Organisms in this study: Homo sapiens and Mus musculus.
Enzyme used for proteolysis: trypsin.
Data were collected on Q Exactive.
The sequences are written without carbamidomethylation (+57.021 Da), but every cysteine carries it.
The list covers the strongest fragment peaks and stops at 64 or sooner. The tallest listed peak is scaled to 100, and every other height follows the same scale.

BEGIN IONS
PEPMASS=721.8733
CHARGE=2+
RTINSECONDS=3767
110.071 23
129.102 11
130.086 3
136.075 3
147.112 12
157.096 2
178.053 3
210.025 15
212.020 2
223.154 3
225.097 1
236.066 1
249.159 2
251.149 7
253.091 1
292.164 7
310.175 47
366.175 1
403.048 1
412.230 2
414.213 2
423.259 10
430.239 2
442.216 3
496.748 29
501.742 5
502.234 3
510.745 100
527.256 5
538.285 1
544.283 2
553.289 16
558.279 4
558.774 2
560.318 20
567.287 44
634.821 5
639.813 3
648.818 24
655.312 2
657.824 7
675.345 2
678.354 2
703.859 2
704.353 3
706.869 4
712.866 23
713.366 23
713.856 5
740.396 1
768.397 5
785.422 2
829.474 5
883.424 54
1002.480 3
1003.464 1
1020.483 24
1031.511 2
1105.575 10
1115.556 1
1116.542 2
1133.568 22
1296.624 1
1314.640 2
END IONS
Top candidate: SPARDQLDHIYK 99%
Elemental formula: C63H99N19O20; Calculated monoisotopic mass: 1441.7314 Da; Share of listed intensity explained: 83%; Bonds covered: 9 of 11; Species: Mus musculus
Matched peaks: imm(H) (110.071) | y1-H2O (129.102) | y1-NH3 (130.086) | imm(Y) (136.075) | y1 (147.112) | a2 (157.096) | internal-HI-CO (223.154) | internal-DH-CO (225.097) | internal-HI (251.149) | internal-DH (253.091) | y2-H2O (292.164) | y2 (310.175) | internal-LDH (366.175) | b4 (412.230) | internal-HIY (414.213) | y3 (423.259) | b8^2 (442.216) | b9-H2O^2 (501.742) | b9-NH3^2 (502.234) | b9^2 (510.745) | b5 (527.256) | b10-H2O^2 (558.279) | b10-NH3^2 (558.774) | y4 (560.318) | b10^2 (567.287) | b11-H2O^2 (639.813) | b11^2 (648.818) | b6 (655.312) | y5 (675.345) | y11^2 (678.354) | precursor-H2O^2 (712.866) | precursor-H2O^2 isotope (713.366) | b7 (768.397) | b8 (883.424) | b9-H2O (1002.480) | b9-NH3 (1003.464) | b9 (1020.483) | y8 (1031.511) | a10 (1105.575) | b10-H2O (1115.556) | b10-NH3 (1116.542) | b10 (1133.568) | b11 (1296.624)